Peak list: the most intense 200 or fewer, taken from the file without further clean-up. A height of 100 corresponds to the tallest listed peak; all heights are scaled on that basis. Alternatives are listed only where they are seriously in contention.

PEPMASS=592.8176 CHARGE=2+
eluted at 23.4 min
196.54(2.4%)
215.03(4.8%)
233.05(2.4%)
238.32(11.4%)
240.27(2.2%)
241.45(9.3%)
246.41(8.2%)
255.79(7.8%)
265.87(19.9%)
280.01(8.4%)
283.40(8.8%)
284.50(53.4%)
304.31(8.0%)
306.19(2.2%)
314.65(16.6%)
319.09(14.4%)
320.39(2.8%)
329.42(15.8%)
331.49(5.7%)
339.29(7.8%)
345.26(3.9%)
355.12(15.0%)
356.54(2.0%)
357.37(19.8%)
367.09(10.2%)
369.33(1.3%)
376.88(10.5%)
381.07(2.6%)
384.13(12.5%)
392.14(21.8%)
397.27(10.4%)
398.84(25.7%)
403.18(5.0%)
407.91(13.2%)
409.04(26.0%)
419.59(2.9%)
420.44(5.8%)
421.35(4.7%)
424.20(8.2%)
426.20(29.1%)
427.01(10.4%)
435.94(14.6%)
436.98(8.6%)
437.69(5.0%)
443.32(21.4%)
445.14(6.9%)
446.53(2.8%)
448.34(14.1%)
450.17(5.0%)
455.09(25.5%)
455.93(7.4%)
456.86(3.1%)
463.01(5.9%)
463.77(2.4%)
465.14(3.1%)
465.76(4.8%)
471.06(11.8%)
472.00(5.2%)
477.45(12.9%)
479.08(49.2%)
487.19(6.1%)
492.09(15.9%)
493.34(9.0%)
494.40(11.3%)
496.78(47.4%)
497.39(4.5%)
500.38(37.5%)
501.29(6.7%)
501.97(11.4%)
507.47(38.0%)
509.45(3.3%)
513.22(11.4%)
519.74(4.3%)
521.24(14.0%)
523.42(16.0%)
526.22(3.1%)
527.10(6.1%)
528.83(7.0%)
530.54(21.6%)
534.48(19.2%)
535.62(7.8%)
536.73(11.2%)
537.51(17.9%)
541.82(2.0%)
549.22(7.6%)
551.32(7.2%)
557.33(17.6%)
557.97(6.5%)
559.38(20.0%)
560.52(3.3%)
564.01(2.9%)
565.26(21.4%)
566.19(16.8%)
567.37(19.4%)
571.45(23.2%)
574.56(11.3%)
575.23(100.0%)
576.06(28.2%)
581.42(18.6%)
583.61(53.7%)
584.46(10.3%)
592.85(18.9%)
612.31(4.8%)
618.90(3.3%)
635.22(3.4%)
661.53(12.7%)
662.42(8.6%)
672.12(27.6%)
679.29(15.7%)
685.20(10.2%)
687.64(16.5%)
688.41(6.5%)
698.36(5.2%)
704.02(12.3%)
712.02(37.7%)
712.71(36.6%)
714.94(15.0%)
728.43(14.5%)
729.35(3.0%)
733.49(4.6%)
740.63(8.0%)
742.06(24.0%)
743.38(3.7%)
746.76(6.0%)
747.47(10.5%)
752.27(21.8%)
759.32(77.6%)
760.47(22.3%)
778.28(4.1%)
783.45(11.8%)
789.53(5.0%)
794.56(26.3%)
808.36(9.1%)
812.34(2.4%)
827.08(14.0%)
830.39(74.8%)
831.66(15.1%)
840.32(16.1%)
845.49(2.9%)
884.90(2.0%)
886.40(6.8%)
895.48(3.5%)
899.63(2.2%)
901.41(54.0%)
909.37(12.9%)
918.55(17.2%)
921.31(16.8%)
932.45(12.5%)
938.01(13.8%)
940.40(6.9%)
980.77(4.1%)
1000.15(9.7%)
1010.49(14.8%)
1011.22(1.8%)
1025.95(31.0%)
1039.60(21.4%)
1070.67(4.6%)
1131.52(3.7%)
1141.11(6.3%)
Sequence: SPVAAAEDVVAR, secure, 99%
Modified residues: none
Mass error: +0.8 ppm
Matched intensity: 18%
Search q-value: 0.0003
Protein's organism: Akkermansia muciniphila
Observed mass: 1183.621 Da
Stretches of unproven order: S1-V3, A6-E7, D8-V9, V10-A11
Assigned peaks:
345.26,y3
355.12,b4
426.20,b5
427.01,b5 13C
559.38,y5
560.52,y5 13C
583.61,prec-H2O(2+)
759.32,y7
760.47,y7 13C
830.39,y8
840.32,b9
901.41,y9
1010.49,b11

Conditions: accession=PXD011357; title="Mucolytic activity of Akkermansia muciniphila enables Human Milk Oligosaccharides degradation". The sample derives from Akkermansia muciniphila ATCC BAA-835. The sample: strain: Muc T (ATCC BAA-835); material: cells; genotype: wild type; medium: basal medium with 0.5% purified mucin; time: 15 h. Proteins were proteolysed with trypsin. Mass spectrometer: LTQ Orbitrap. Fragmentation method: CID. Fragments were measured at unit resolution, so match them within 0.5 m/z.